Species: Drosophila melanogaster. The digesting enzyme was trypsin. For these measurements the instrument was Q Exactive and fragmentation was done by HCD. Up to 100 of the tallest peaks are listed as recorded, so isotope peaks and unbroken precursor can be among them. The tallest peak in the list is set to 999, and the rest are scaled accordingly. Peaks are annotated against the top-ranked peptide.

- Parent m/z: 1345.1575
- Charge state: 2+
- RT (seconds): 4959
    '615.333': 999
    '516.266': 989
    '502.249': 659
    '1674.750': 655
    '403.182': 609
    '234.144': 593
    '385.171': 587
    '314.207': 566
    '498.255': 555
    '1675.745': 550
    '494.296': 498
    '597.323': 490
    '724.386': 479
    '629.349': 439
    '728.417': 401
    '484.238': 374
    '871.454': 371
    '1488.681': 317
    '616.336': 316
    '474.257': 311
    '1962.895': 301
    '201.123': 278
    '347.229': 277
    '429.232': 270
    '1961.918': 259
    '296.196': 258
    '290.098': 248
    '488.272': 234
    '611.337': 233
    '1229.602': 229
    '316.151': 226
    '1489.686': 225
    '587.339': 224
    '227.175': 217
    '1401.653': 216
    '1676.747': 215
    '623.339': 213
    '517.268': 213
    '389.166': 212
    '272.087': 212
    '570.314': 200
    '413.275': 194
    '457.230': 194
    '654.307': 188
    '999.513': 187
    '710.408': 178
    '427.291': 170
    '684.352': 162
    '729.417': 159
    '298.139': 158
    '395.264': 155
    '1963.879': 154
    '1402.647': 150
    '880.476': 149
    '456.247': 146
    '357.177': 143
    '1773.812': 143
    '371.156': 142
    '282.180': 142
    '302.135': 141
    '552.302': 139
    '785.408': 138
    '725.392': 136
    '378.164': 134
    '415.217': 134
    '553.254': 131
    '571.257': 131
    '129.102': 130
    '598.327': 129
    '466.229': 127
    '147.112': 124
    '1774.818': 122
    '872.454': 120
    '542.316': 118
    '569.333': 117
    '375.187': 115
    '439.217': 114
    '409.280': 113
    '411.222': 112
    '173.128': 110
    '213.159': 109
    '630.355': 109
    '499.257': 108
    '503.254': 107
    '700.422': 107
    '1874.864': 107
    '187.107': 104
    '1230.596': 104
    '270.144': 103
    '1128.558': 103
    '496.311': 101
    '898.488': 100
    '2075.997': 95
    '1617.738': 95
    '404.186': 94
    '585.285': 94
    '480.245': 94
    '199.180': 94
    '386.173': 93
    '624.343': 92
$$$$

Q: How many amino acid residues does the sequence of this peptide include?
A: The peptide is 25 residues long.

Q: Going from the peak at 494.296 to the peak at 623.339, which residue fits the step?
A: The peaks are 129.043 apart, matching glutamate (E) with residue mass 129.043.

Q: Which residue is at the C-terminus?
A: K, lysine.

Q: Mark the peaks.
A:
y_1-H2O: 129.102
y_1: 147.112
SL-CO internal: 173.128
b_2: 187.107
LL-CO internal: 199.180
SL internal: 201.123
LL internal: 227.175
y_2: 234.144
SDS-H2O internal: 272.087
SDS internal: 290.098
SLL-H2O internal: 296.196
DSL-H2O internal: 298.139
b_3: 302.135
SLL internal: 314.207
DSL internal: 316.151
y_3: 347.229
b_4-H2O: 371.156
FTE internal: 378.164
b_4: 389.166
SDSL internal: 403.182
SDSL internal+i: 404.186
SLLI internal: 427.291
DSLL internal: 429.232
a_5: 474.257
b_5-H2O: 484.238
y_4: 494.296
b_5: 502.249
b_5+i: 503.254
a_6: 587.339
b_6-H2O: 597.323
b_6-H2O+i: 598.327
b_6: 615.333
b_6+i: 616.336
y_5: 623.339
y_5+i: 624.343
a_7: 700.422
b_7-H2O: 710.408
y_6: 724.386
y_6+i: 725.392
b_7: 728.417
b_7+i: 729.417
y_7: 871.454
y_7+i: 872.454
b_9-H2O: 898.488
y_8: 999.513
y_9: 1128.558
y_10: 1229.602
y_10+i: 1230.596
y_12: 1401.653
y_12+i: 1402.647
y_13: 1488.681
y_13+i: 1489.686
y_14: 1617.738
y_15: 1674.750
y_15+i: 1675.745
y_15+2i: 1676.747
y_16: 1773.812
y_16+i: 1774.818
y_17: 1874.864

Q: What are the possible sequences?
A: VSDSLLISTVGESGDTEQFTEFISK [99%]

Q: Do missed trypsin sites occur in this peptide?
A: None.

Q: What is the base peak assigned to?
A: m/z 615.333 is b_6: the first 6 residues (VSDSLL), charge 1+.